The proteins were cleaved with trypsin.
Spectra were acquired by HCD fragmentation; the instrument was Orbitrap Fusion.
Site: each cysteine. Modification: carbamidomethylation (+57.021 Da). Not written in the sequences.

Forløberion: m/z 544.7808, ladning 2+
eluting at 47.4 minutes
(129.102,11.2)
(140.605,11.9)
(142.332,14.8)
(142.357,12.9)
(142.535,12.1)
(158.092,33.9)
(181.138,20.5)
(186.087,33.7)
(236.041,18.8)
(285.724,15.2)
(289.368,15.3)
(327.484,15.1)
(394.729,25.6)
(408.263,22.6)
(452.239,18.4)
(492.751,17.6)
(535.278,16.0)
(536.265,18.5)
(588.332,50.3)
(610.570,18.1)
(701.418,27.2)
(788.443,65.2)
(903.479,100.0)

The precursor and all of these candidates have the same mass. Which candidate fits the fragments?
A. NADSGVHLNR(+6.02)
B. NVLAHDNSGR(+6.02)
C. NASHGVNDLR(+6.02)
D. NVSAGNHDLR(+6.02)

NADSGVHLNR(+6.02), choice A. Looking at matched b and y ions, we get 8 for A, 1 for B, 4 for C and 1 for D.

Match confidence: confident, 99%
What each peak is:
- a2, 158.092
- y1, 181.138
- b2, 186.087
- y7++, 394.729
- y3, 408.263
- y8++, 452.239
- parent-NH3++, 536.265
- y6, 701.418
- y7, 788.443
- y8, 903.479